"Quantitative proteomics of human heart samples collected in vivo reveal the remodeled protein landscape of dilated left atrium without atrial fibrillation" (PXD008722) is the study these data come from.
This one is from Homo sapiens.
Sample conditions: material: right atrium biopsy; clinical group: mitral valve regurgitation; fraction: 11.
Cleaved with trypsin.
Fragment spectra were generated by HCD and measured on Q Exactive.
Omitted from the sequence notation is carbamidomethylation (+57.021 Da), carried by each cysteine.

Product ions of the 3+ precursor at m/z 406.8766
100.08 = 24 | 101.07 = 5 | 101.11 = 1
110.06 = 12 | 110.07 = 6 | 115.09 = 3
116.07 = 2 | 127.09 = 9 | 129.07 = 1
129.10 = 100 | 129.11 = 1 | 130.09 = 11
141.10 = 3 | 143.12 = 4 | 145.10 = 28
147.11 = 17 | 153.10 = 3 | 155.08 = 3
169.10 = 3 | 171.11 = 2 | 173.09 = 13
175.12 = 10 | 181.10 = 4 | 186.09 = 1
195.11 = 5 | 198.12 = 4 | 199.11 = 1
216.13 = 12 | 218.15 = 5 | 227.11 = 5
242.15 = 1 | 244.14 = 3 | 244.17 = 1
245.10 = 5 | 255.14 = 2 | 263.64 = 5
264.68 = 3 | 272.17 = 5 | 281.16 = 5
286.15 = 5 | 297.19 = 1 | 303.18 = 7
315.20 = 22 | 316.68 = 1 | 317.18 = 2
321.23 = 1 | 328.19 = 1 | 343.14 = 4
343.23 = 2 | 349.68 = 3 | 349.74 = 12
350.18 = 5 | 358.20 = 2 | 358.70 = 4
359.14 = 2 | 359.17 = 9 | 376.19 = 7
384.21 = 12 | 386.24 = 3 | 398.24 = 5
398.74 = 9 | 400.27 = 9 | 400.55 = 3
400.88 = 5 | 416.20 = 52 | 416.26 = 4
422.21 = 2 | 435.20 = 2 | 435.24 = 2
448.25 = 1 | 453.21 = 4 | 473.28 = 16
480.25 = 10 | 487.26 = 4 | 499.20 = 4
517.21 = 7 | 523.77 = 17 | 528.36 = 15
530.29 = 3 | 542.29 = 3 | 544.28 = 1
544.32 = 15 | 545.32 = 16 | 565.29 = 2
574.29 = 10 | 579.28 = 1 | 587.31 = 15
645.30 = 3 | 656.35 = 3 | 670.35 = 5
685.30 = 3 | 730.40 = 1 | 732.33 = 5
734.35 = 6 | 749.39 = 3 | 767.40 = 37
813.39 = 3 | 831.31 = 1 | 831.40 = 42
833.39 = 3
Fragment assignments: immonium K 101.11; y(1)-H2O 129.10; y(1)-NH3 130.09; a(2) 145.10; y(1) 147.11; b(2)-H2O 155.08; b(2) 173.09; y(2) 218.15; y(3)-H2O 297.19; y(3) 315.20; int TSK 317.18; int PM(ox)GG 359.14; y(8)-NH3++ 359.17; y(9)-CH4SO++ 384.21; y(4) 386.24; y(9)++ 416.20; y(10)-CH4SO++ 448.25; y(10)++ 480.25; int PM(ox)GGSA 517.21; y(11)++ 523.77; y(6) 530.29; y(12)-CH4SO++ 542.29; y(12)-H2O++ 565.29; y(12)++ 574.29; y(7) 587.31; y(8)-CH4SO 670.35; y(8) 734.35; y(9)-CH4SO 767.40; y(9)-H2O 813.39; y(9) 831.40; b(9) 833.39
Peptide matches:
- ATSKPM(ox)GGSAPAK, 99%
PTMs: oxidation on M6; Precursor mass error: +0.4 ppm; Matched intensity: 57%; Cleavages seen: 11 of 12; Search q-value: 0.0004; Organism: Homo sapiens; Precursor neutral mass: 1217.608 Da; Residues whose order the peaks leave open: G8-S9
Looks chimeric with: SRDKGQAGLQR/3 at m/z 405.89, with y(1) 175.12; b(2) 244.14; y(2) 303.18; y(3) 416.26; y(4) 473.28; b(4) 487.26; b(5) 544.28; y(5) 544.32